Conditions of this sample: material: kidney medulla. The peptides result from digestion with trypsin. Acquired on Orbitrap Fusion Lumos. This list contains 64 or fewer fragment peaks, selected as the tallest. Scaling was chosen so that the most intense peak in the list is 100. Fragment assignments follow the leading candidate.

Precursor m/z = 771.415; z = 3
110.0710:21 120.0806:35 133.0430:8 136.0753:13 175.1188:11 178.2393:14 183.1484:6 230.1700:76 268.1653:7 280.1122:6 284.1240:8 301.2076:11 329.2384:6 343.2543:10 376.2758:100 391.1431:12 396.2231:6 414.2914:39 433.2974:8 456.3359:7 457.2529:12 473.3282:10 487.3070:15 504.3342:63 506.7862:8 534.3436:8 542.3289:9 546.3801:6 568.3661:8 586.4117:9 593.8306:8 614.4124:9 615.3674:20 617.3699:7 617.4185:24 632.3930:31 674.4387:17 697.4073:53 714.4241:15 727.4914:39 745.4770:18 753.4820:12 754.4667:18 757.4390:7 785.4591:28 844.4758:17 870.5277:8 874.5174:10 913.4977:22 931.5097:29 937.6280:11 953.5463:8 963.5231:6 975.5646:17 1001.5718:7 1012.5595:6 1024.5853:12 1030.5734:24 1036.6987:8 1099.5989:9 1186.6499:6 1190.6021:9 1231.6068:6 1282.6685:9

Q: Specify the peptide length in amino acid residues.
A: Its length is 16 residues.

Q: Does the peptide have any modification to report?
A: Yes, modified as follows: a TMT 6/10/11-plex tag on the N-terminus, carbamidomethylation on C9 and a TMT 6/10/11-plex tag on K16.

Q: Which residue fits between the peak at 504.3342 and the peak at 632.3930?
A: They sit 128.0588 apart, and that matches glutamine (Q) (residue mass 128.0586).

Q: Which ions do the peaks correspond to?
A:
immonium F: 120.0806
immonium C(cam): 133.0430
intact tag: 230.1700
internal LPG: 268.1653
internal PGE: 284.1240
b1: 301.2076
y1: 376.2758
b2: 414.2914
y2-17: 487.3070
y2: 504.3342
b4: 568.3661
y3-17: 615.3674
y3: 632.3930
b5: 697.4073
y4: 745.4770
b6: 844.4758
y5: 874.5174
b7-18: 913.4977
b7: 931.5097
y6: 975.5646
b8-18: 1012.5595
b8: 1030.5734
b9: 1190.6021
y8: 1282.6685

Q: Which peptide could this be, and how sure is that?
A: (+229.16)-ALPGEFSVC(+57.02)FTELQQK(+229.16)
Estimated confidence: 99%
Lower-ranked matches: none in contention

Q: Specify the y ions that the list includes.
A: y1, y2, y3, y4, y5, y6 and y8.

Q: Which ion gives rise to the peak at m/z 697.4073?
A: The identity of the m/z 697.4073 peak is b5: the first 5 residues (ALPGE), charge 1+.